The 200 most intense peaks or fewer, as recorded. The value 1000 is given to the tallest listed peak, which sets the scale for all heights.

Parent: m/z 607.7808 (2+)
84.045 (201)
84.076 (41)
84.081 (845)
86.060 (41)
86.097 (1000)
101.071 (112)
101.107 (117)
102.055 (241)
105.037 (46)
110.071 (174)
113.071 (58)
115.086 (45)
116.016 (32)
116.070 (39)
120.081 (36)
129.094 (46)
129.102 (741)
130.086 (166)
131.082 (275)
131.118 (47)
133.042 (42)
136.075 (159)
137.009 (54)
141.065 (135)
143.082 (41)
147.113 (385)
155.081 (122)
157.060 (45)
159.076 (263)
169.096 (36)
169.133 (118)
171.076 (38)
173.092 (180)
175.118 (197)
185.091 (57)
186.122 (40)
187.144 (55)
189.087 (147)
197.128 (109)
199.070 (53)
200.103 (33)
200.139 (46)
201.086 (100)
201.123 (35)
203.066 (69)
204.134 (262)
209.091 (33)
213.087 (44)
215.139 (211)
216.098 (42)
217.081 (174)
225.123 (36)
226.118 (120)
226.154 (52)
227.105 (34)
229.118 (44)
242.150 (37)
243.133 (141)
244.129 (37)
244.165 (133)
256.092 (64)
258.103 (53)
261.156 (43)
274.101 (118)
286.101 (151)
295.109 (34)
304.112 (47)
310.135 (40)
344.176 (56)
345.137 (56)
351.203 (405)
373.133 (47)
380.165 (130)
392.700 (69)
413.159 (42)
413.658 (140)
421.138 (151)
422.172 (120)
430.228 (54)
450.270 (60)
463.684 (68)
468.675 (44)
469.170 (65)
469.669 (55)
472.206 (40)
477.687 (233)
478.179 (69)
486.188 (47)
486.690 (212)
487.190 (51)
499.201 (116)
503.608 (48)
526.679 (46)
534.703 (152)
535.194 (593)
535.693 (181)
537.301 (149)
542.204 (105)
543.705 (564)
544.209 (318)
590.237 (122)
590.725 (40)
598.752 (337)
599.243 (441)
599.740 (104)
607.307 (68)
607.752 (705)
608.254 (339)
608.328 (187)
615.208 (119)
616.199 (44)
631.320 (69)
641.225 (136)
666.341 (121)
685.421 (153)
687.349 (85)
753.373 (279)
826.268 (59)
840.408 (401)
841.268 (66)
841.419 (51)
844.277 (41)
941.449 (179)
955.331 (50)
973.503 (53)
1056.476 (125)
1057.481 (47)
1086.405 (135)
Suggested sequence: ASDTSSESVFGK (prob. 99%)
Precursor mass error: +0.6 ppm
Explained intensity: 33%
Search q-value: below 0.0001
Precursor neutral mass: 1213.547 Da
Peak labels: y(1) 147.113, y(2) 204.134, y(3) 351.203, y(4) 450.270, y(5) 537.301, y(6) 666.341, y(7) 753.373, y(8) 840.408, y(9) 941.449, y(10) 1056.476, b(2) 159.076, b(3) 274.101, y(1)-18 129.102, y(1)-17 130.086, y(2)-18 186.122, b(2)-18 141.065, b(3)-18 256.092, a(2) 131.082, internal SDT-18 286.101, internal SDT 304.112, imm E-18 84.045, imm K-17 84.081, imm K 101.107, imm E 102.055, imm F 120.081, y(8) iso1 841.419, y(10) iso1 1057.481

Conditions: The study's record names Macaca mulatta and Rattus norvegicus. Sample conditions: material: dorsolateral prefrontal cortex; time: 15.5 years of age; age group: young; extract: heat-stable fraction, total lysate (unenriched). Digest: trypsin. Recorded on Q Exactive.